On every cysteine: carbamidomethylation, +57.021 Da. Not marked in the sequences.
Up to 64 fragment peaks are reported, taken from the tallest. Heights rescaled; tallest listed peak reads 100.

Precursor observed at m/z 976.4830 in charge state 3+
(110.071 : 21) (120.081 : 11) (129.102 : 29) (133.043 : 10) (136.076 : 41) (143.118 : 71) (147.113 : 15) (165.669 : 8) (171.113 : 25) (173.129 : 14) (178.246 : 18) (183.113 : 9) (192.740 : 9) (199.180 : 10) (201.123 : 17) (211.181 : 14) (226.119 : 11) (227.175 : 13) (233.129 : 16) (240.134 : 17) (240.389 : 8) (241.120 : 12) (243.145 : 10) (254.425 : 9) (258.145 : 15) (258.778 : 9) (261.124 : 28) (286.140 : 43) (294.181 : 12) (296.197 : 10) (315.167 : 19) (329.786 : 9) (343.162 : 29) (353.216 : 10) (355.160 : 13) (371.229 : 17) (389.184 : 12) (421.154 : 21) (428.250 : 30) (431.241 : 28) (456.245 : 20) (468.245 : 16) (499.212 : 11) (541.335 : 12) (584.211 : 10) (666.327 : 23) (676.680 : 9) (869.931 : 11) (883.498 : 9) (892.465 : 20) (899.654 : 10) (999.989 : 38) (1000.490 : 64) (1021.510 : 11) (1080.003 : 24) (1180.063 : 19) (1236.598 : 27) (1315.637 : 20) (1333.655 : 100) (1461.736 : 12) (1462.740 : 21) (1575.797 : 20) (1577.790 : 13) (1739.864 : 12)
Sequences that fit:
#1 GIDGILSICPYYNKPSQEGLYQHFK (firm)
Modifications: only the fixed ones; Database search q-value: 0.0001; Source protein: 4-hydroxy-tetrahydrodipicolinate synthase (dapA, A0A2M8M7C7); Observed mass: 2926.427 Da
Fragment matches:
1333.655 → y11
143.118 → a2
1000.490 → y16 2+ isotope
286.140 → b3
136.076 → Imm-Y
999.989 → y16 2+
428.250 → a5
343.162 → b4
129.102 → y1-H2O
261.124 → internal PY
431.241 → y3
1236.598 → y10
171.113 → b2
1080.003 → y17 2+
666.327 → internal PYYNK
1462.740 → y12 isotope
110.071 → Imm-H
421.154 → internal CPY
1575.797 → y13
1315.637 → y11-H2O
456.245 → b5
892.465 → y7
1180.063 → y19 2+
315.167 → a4
371.229 → internal GILS
201.123 → internal LS
233.129 → internal PY-CO
258.145 → a3
147.113 → y1
173.129 → internal LS-CO
227.175 → internal IL
1461.736 → y12
294.181 → y2
869.931 → y14 2+
1021.510 → y8
499.212 → internal PSQEG
120.081 → Imm-F
133.043 → Imm-C(cam)
199.180 → internal IL-CO
243.145 → internal NK
183.113 → internal LS-H2O

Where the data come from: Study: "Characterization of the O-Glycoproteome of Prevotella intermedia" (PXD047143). The sample originates from Prevotella intermedia ATCC 25611 = DSM 20706. Conditions of this sample: strain: ATCC 25611. Digestion of the proteins employed trypsin. The data come from Orbitrap Fusion Lumos.